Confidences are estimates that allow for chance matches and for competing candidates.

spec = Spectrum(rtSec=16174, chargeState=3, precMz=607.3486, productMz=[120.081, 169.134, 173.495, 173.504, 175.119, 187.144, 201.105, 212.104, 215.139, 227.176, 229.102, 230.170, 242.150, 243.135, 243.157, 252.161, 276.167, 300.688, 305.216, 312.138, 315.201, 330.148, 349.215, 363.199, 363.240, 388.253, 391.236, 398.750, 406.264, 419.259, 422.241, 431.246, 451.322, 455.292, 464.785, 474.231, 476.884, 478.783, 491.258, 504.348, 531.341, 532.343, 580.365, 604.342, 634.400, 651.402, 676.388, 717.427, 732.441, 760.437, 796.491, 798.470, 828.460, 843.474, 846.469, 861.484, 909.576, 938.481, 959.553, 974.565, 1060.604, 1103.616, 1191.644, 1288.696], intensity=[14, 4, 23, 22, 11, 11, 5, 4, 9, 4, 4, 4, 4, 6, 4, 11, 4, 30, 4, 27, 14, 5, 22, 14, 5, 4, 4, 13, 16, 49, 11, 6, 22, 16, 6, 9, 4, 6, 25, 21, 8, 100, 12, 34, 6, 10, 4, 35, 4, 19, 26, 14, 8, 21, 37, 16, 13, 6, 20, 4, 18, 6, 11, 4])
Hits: {"[TMTpro]-NIPMTLELLQSTR": 0.99}
Modifications: a TMTpro tag on the N-terminus
Precursor mass error: +2.3 ppm
Share of listed intensity explained: 60%
Bond coverage: 12 of 12
Protein: Transcription elongation factor A protein 1 (Tcea1, P10711)
Position in protein: 33-45
Taxon: Mus musculus
Observed mass: 1819.024 Da
Assignments:
175.119: y1+
187.144: internal TL-CO
201.105: internal PM-CO
215.139: internal TL
227.176: internal LL
229.102: internal PM
242.150: internal LQ
243.135: internal LE
276.167: y2+
305.216: cleaved tag
312.138: internal PMT-H2O
330.148: internal PMT
363.199: y3+
419.259: b1+
474.231: y4-NH3+
491.258: y4+
504.348: a2+
532.343: b2+
604.342: y5+
717.427: y6+
732.441: a4+
760.437: b4+
828.460: y7-H2O+
843.474: b5-H2O+
846.469: y7+
861.484: b5+
959.553: y8+
974.565: b6+
1060.604: y9+
1103.616: b7+
1191.644: y10+
1288.696: y11+

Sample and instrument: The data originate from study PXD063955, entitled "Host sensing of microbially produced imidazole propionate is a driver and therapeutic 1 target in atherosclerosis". The sample analysed here came from Mus musculus. Peptides were generated by digestion with trypsin. Fragment spectra were generated by HCD and measured on Orbitrap Fusion.